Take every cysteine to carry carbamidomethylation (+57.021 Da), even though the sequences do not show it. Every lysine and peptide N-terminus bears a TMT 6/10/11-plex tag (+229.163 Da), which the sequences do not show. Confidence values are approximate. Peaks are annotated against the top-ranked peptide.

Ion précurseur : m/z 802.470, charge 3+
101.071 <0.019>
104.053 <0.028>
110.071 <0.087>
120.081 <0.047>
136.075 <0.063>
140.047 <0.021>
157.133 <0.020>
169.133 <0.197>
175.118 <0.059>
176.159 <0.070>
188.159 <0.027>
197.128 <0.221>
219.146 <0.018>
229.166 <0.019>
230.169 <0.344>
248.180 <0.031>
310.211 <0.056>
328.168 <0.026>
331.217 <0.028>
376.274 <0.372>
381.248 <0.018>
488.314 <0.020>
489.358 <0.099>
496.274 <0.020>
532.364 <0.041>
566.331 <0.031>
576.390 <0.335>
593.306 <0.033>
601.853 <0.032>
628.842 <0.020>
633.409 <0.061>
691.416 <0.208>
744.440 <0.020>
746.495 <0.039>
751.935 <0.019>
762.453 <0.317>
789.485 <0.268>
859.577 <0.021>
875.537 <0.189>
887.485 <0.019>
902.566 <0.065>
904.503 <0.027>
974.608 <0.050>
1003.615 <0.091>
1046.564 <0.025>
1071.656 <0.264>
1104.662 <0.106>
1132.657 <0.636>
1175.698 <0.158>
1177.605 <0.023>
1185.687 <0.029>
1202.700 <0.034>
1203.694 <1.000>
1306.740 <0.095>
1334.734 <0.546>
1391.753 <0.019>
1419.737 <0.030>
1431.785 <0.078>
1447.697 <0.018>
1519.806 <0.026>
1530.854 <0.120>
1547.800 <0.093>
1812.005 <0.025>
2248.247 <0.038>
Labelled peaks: y1 +K at 376.274, y2 +I at 489.358, y3 +S at 576.390, y4 +D at 691.416, y5 +A at 762.453, y6 +I at 875.537, y7 +V at 974.608, y8 +P at 1071.656, y9 +M at 1202.700, y9^2+ at 601.853, b3 +SKD at 789.485, b4 +L at 902.566, b5 +T at 1003.615, b6 +E at 1132.657, b7 +A at 1203.694, b8 +M at 1334.734, b9 +P at 1431.785, b10 +V at 1530.854, y5-18 at 744.440, b7-18 at 1185.687, b13-18 at 1812.005, a6 at 1104.662, a7 at 1175.698, a8 at 1306.740, int. PV-28 at 169.133, int. PV at 197.128, int. PVI at 310.211, int. MPV at 328.168, int. PVIA at 381.248, int. PVIAD at 496.274, imm(M) at 104.053, cleaved tag at 230.169
Proposed peptide: SKDLTEAMPVIADSIK (very strong)
PTMs: only the fixed ones | Molecular formula: C98[13C]12H188N21[15N]3O32S | Bonds covered: 13 of 15 | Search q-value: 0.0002 | From protein: Talin (NEMVEDRAFT_v1g159935, A7RL15) | Residues: 1416-1431

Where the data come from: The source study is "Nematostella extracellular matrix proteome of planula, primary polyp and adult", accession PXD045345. The material is from Nematostella vectensis. Recorded for this sample: material: decellularized mesoglea (extracellular matrix). The protein sample was treated with trypsin for digestion. The spectra were recorded on Q Exactive.